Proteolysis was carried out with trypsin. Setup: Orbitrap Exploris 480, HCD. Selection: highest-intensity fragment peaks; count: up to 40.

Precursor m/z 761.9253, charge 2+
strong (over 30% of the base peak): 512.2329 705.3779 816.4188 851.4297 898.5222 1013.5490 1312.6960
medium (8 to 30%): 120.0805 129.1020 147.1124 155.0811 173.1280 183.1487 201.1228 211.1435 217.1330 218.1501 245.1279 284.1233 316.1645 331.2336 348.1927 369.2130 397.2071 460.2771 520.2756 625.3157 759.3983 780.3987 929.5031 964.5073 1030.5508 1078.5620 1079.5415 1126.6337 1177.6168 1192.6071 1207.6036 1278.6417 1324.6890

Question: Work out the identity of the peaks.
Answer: 147.1124 -> y1; 218.1501 -> y2; 331.2336 -> y3; 460.2771 -> y4; 898.5222 -> y8; 1013.5490 -> y9; 1126.6337 -> y10; 1312.6960 -> y12; 705.3779 -> y13(2+); 211.1435 -> b2; 397.2071 -> b4; 625.3157 -> b6; 1192.6071 -> b11; 129.1020 -> y1-18; 201.1228 -> y2-17; 183.1487 -> a2; 369.2130 -> a4; 155.0811 -> int. PG; 284.1233 -> int. PGE; 512.2329 -> int. PGELD

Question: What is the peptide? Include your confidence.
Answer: LPGELDPEIVELAK (very high)
Probable co-eluting peptide: TVFFTIGSAELSPR, 2+, precursor 762.91. Ions: 348.1927 -> b3; 759.3983 -> y7; 816.4188 -> y8; 929.5031 -> y9; 1030.5508 -> y10; 1177.6168 -> y11; 1324.6890 -> y12